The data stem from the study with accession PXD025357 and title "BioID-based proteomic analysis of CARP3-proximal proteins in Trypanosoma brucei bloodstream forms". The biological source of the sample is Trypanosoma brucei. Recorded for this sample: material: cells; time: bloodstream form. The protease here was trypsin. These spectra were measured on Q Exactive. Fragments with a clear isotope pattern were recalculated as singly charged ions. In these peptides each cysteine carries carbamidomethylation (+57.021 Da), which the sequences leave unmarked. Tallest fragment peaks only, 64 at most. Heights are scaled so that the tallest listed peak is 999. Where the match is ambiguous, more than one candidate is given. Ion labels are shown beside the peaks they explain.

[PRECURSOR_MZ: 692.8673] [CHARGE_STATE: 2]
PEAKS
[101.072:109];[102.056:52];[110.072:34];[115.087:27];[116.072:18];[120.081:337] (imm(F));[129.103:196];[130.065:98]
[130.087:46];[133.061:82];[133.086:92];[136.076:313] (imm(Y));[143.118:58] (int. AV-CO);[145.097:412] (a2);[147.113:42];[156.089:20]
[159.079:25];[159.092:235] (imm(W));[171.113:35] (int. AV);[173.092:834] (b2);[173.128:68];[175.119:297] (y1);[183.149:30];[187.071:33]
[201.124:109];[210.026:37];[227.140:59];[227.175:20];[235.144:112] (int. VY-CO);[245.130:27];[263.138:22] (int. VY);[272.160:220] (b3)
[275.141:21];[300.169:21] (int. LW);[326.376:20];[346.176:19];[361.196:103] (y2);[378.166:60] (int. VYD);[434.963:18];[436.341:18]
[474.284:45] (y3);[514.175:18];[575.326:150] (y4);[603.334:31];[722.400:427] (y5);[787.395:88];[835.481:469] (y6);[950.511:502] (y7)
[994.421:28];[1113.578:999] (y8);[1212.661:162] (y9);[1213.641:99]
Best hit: TAVYDLFTLWR
Estimated confidence: 99%
Mods: none; Elemental formula: C67H97N15O17; Calculated mass: 1383.7187 Da; Mass error: +1.0 ppm; Protein: Uncharacterized protein (Tb04.1H19.600, Q584F7); Species: Trypanosoma brucei; Neutral mass: 1383.720 Da; Residues whose order the peaks leave open: T1-A2